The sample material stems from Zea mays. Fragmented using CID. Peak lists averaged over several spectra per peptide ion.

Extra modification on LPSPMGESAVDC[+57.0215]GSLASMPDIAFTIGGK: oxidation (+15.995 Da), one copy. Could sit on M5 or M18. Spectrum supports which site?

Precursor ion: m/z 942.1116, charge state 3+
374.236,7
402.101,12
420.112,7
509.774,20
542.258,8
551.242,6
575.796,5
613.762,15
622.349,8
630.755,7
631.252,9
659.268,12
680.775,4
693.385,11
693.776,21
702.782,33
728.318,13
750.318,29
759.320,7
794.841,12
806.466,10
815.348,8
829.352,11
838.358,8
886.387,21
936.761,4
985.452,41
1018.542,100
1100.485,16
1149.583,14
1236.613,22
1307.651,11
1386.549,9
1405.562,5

Ion(s) b9 at 886.387, b10 at 985.452 and y12 at 1236.613: match for M5, no match for M18. LPSPM[+15.9949]GESAVDC[+57.0215]GSLASMPDIAFTIGGK, with M5 as the site.

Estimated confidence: 98%
Peak assignments:
- y4, 374.24
- y6, 622.35
- y7, 693.39
- y8, 806.47
- y10, 1018.54
- y10^2+, 509.77
- y11, 1149.58
- y12, 1236.61
- y13, 1307.65
- b5, 542.26
- b7, 728.32
- b8, 815.35
- b9, 886.39
- b10, 985.45
- b11, 1100.49
- b14-H2O, 1386.55
- internal DC[+57.0215]GS, 420.11